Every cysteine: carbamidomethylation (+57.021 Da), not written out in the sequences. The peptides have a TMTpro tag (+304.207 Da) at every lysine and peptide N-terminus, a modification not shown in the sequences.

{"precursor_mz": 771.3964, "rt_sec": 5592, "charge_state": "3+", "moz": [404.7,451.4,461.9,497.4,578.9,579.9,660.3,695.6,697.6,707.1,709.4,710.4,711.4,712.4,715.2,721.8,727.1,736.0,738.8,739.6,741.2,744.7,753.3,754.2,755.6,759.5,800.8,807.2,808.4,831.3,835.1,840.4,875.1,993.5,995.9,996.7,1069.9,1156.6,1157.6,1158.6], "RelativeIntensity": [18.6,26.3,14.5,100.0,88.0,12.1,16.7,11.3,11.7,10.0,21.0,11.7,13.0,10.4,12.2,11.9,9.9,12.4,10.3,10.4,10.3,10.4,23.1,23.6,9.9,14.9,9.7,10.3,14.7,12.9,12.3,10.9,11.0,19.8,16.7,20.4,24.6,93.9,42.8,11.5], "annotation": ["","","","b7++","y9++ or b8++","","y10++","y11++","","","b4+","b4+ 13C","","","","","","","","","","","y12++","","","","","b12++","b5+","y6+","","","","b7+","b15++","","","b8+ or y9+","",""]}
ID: GAYLVNAYPLDMSQYFR (prob. 90%)
Calculated monoisotopic mass: 2311.1632 Da | Precursor error: +1.8 ppm | Matched intensity: 53% | Taxon: Homo sapiens | Neutral mass: 2311.167 Da

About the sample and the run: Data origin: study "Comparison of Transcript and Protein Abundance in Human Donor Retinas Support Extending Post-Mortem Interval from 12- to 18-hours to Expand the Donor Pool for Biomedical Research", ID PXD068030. The sample was sourced from Homo sapiens. Sample conditions: material: retina (macular punch inferior to fovea); mixed in multiplex: post-mortem interval 12 h and 18 h, 7 donors; fraction: high pH fraction 32% acetonitrile. Enzymatic digestion was performed using trypsin. Instrument: Orbitrap Eclipse, CID. Fragment m/z values are accurate only to about 0.5.